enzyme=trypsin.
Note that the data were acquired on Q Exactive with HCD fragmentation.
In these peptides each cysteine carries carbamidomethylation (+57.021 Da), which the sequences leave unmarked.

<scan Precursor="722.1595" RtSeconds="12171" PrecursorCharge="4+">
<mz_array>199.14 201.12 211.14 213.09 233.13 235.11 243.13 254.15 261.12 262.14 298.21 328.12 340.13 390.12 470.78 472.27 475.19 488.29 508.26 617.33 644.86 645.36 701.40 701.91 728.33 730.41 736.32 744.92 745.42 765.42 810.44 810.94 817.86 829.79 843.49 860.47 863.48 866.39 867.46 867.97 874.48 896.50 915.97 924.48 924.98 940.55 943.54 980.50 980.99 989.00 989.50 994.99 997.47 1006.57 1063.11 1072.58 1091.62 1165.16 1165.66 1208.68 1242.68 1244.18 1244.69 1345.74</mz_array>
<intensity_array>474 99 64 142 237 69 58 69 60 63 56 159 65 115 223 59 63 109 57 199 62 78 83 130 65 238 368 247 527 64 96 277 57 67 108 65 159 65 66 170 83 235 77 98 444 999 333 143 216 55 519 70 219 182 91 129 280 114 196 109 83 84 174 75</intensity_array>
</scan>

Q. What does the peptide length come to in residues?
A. It has 26 residues.

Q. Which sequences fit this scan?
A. VVVTASFGIEPGRKVEYIPLLEEALR 99%

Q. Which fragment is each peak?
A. y8 940.55; b2 199.14; y19++ 1091.62; y6 730.41; y24+++ 896.50; y8++ 470.78; y5 617.33; y20++ isotope 1165.66; y17++ 1006.57; y22++ isotope 1244.69; y23+++ 863.48; y20++ 1165.16; y21++ 1208.68; y4 488.29; y7 843.49; y18++ 1063.11; y22++ 1244.18; y11 1345.74; y22+++ 829.79; b3 298.21

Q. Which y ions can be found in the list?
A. y4, y5, y6, y7, y8, y11, y17, y18, y19, y20, y21, y22, y23 and y24.

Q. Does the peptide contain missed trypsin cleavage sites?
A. Yes, 2: after R13 and K14.